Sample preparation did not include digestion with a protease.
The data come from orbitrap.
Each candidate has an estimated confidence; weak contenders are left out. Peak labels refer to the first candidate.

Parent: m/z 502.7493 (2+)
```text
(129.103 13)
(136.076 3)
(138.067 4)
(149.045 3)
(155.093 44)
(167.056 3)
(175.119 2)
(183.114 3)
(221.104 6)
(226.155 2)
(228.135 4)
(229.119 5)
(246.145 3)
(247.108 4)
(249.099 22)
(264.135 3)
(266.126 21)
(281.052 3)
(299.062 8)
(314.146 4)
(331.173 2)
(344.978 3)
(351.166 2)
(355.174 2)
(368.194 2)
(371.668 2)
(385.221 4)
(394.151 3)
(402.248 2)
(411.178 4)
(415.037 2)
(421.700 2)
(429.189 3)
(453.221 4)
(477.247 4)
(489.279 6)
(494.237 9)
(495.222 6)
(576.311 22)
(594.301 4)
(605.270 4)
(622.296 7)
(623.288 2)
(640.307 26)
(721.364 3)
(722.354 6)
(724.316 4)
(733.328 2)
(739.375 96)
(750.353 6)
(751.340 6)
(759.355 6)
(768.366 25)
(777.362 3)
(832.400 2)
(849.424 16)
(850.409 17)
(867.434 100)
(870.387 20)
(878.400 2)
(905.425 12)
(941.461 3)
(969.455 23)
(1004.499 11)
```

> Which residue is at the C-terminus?
Valine, V.

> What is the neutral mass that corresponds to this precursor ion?
1003.484 Da, the result of (m/z minus 1.00728) times 2.

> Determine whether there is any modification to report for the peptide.
No reportable modification.

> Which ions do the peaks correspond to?
y(2) +QV = 246.145, y(3) +R = 402.248, y(4) +S = 489.279, y(5) +S = 576.311, y(6) +Y = 739.375, y(7) +Q = 867.434, b(2) +HQ = 266.126, b(3) +Y = 429.189, b(6) +SSR = 759.355, y(2)-H2O = 228.135, y(2)-NH3 = 229.119, y(3)-NH3 = 385.221, y(6)-H2O = 721.364, y(6)-NH3 = 722.354, y(7)-H2O = 849.424, y(7)-NH3 = 850.409, b(2)-NH3 = 249.099, b(3)-H2O = 411.178, b(6)-NH3 2+ = 371.668, b(7)-NH3 = 870.387, p-NH3 2+ = 494.237, p = 1004.499, int(SSR) = 331.173, imm. Y = 136.076

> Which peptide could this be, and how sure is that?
{"HQYSSRQV": 0.99}

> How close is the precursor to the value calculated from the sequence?
Expected m/z 502.7490; deviation +0.5 ppm.

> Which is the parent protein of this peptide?
Protein O-GlcNAcase (OGA, O60502), residues 395 to 402.